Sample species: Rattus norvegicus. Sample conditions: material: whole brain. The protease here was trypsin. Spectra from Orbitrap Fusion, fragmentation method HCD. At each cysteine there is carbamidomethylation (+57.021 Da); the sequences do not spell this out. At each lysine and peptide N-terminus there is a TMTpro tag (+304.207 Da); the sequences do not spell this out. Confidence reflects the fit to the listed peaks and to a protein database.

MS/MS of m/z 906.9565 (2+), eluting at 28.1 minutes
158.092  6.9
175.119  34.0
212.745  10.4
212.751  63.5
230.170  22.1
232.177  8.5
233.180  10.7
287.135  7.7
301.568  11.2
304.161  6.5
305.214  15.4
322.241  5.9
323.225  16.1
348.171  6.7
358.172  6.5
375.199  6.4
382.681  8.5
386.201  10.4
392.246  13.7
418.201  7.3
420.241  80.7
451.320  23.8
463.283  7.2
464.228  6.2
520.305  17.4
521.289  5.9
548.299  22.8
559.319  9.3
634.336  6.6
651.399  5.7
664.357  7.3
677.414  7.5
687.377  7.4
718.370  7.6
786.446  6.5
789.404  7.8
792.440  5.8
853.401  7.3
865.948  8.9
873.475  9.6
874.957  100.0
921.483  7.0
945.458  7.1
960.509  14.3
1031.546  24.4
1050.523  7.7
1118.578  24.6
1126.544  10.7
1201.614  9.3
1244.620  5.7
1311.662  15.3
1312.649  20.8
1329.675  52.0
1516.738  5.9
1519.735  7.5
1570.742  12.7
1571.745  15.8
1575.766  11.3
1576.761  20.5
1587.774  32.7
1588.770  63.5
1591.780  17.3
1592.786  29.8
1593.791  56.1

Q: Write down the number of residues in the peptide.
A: 14 residues long.

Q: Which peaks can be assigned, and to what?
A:
ion	m/z
y1-NH3	158.092
y1	175.119
y2-NH3	287.135
y2	304.161
tag ion	305.214
y3-NH3	358.172
y3	375.199
internal SVQA	386.201
a1	392.246
b1	420.241
a2	520.305
b2	548.299
y5	559.319
y6	687.377
b4-CH4SO	718.370
y7	786.446
b5-CH4SO	789.404
b5	853.401
y8	873.475
parent-CH4SO²⁺	874.957
y9	960.509
y10	1031.546
y11	1118.578
b8	1126.544
y12-CH4SO	1201.614
y13-CH4SO	1329.675

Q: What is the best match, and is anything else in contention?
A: DQM(ox)SASSVQALAER, probability 99%

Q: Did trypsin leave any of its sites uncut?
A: Zero missed sites.

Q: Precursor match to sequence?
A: The mass error is -1.3 ppm, as the calculated m/z is 906.9577.

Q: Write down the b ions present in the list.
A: b1, b2, b5 and b8.

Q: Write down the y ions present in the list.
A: y1, y2, y3, y5, y6, y7, y8, y9, y10 and y11.